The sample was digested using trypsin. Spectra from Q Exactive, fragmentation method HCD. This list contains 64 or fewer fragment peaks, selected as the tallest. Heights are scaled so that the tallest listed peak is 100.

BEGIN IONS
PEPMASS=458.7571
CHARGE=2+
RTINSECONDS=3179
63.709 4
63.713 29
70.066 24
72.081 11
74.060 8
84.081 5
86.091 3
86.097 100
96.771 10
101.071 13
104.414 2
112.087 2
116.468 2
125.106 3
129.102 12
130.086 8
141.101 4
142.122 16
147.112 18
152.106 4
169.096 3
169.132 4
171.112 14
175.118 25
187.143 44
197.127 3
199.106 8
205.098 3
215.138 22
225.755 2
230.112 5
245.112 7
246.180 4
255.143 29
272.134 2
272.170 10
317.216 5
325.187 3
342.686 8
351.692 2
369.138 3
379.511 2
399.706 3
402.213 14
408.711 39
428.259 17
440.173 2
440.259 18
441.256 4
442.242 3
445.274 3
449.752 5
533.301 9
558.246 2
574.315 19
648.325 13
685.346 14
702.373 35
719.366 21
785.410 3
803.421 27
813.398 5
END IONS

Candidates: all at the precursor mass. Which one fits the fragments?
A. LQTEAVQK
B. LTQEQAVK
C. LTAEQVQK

B

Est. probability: 0.99
Peak identities: y1 at 147.112, y2 at 246.180, y3 at 317.216, y4 at 445.274, y5 at 574.315, y6 at 702.373, y6++ at 351.692, y7 at 803.421, y7++ at 402.213, b2 at 215.138, y1-H2O at 129.102, y1-NH3 at 130.086, y6-NH3 at 685.346, y6-H2O++ at 342.686, y7-H2O at 785.410, b2-H2O at 197.127, b3-H2O at 325.187, a2 at 187.143, precursor-H2O++ at 449.752, AV internal at 171.112, TQ internal at 230.112, V immonium at 72.081, T immonium at 74.060, K-NH3 immonium at 84.081, L/I immonium at 86.097, Q immonium at 101.071